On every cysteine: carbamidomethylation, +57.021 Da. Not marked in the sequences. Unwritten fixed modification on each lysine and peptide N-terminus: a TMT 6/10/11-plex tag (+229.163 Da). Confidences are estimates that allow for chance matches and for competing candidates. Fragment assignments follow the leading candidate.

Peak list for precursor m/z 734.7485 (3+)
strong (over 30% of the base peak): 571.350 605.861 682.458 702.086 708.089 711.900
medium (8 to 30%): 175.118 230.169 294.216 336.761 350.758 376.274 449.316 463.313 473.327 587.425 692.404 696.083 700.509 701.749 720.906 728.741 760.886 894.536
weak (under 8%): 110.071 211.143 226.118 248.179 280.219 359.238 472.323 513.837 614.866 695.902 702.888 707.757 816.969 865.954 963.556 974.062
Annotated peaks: 175.12 y1 | 211.14 int LP | 226.12 int PQ | 230.17 cleaved tag | 294.22 b1++ | 350.76 b2++ | 359.24 y3 | 463.31 b4++ | 472.32 y4 | 513.84 b5++ | 571.35 b6++ | 587.43 b1 | 605.86 b7-H3PO4++ | 682.46 y6 | 700.51 b2 | 702.09 prec-H3PO4+++ | 711.90 b9-H3PO4++ | 728.74 prec-H2O+++ | 760.89 b9++ | 816.97 b11-H3PO4++ | 865.95 b11++ | 894.54 y8 | 963.56 y9-H3PO4
First choice: KLPQTDS[Phospho]PDPLLLAR, 99%
Backbone bonds with an ion: 10 of 14

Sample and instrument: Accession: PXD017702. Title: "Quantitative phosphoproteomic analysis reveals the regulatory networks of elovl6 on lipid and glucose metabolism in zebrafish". Sample origin: Danio rerio. The sample: material: liver; extract: IMAC phosphopeptide enrichment; tmt mix: wild type and elovl6 knockout livers. The peptides come from proteins digested with trypsin. Peptides were fragmented with HCD and the spectra were recorded on Q Exactive Plus.